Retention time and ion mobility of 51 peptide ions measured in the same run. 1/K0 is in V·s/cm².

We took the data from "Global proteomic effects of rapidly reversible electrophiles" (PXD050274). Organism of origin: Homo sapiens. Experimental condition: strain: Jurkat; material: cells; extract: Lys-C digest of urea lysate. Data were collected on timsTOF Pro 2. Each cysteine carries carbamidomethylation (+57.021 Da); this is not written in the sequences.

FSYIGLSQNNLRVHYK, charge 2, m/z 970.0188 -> 1/K0 1.222, RT 30.2 min
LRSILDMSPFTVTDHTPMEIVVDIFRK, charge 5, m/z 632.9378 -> 1/K0 0.914, RT 53.2 min
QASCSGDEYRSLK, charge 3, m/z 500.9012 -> 1/K0 0.822, RT 17.2 min
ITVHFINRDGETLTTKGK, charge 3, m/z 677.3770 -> 1/K0 0.933, RT 24.3 min
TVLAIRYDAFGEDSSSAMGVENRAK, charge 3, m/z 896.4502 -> 1/K0 1.052, RT 33.0 min
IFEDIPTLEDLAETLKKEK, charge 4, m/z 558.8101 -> 1/K0 0.819, RT 45.3 min
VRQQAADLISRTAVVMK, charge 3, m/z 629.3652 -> 1/K0 0.908, RT 28.4 min
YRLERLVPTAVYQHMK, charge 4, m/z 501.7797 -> 1/K0 0.839, RT 29.9 min
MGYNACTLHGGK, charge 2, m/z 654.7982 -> 1/K0 0.967, RT 19.1 min
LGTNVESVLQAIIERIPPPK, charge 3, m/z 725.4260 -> 1/K0 0.948, RT 52.8 min
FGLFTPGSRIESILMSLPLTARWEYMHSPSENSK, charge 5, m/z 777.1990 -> 1/K0 0.997, RT 51.6 min
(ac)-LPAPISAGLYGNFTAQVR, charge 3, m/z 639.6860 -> 1/K0 0.824, RT 44.8 min
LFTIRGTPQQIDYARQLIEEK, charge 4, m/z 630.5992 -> 1/K0 0.920, RT 37.4 min
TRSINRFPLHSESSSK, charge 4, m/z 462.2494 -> 1/K0 0.829, RT 17.8 min
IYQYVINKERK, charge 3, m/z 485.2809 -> 1/K0 0.786, RT 19.7 min
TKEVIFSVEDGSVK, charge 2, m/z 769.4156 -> 1/K0 1.050, RT 28.5 min
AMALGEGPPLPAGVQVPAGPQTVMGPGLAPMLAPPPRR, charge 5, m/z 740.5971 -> 1/K0 1.044, RT 43.8 min
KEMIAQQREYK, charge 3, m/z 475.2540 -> 1/K0 0.761, RT 14.9 min
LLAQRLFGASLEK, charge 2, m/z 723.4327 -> 1/K0 1.060, RT 33.6 min
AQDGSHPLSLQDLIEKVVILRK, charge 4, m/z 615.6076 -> 1/K0 0.849, RT 44.9 min
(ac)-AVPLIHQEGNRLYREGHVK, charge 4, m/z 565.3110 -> 1/K0 0.850, RT 28.0 min
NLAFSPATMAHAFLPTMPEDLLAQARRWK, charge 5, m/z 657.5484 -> 1/K0 0.929, RT 47.8 min
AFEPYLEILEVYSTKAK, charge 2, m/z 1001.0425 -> 1/K0 1.252, RT 46.1 min
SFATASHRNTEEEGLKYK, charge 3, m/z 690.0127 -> 1/K0 0.939, RT 18.2 min
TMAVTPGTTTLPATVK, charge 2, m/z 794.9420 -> 1/K0 1.050, RT 29.5 min
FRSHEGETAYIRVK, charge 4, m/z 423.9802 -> 1/K0 0.765, RT 18.7 min
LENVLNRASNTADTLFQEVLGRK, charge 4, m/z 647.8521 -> 1/K0 0.848, RT 45.8 min
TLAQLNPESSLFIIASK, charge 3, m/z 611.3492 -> 1/K0 0.903, RT 44.8 min
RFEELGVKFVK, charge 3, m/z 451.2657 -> 1/K0 0.801, RT 27.8 min
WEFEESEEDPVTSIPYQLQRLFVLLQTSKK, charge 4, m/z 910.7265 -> 1/K0 1.072, RT 56.0 min
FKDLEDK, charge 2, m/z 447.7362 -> 1/K0 0.786, RT 16.7 min
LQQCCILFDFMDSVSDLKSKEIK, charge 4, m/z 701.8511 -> 1/K0 0.919, RT 46.4 min
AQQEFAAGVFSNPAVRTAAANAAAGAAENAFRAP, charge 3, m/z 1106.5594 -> 1/K0 1.274, RT 43.2 min
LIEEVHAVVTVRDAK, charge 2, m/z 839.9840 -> 1/K0 1.127, RT 26.1 min
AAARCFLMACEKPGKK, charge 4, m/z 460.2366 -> 1/K0 0.710, RT 20.0 min
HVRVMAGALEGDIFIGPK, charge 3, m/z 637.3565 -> 1/K0 0.933, RT 33.9 min
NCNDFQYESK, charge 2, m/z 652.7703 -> 1/K0 0.939, RT 20.2 min
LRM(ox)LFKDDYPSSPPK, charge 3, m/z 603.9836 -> 1/K0 0.885, RT 24.7 min
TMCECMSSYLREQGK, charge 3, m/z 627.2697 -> 1/K0 0.900, RT 28.0 min
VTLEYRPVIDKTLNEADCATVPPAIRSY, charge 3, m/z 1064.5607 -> 1/K0 0.994, RT 37.5 min
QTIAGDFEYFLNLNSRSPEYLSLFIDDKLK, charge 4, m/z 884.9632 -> 1/K0 1.088, RT 53.6 min
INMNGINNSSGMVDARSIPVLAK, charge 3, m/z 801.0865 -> 1/K0 1.053, RT 35.4 min
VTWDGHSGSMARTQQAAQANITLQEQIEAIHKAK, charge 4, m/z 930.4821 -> 1/K0 1.139, RT 30.5 min
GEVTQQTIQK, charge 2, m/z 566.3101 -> 1/K0 0.863, RT 16.7 min
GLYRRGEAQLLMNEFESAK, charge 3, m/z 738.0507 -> 1/K0 0.929, RT 34.0 min
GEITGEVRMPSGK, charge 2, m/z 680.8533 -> 1/K0 0.984, RT 23.2 min
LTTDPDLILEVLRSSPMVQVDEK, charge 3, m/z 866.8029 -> 1/K0 0.988, RT 50.4 min
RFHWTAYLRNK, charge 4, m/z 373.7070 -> 1/K0 0.709, RT 24.7 min
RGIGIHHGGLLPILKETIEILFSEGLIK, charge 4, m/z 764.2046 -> 1/K0 1.017, RT 54.3 min
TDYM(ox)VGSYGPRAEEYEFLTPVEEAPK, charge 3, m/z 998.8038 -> 1/K0 0.983, RT 37.4 min
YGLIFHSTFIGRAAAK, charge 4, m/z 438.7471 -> 1/K0 0.783, RT 31.7 min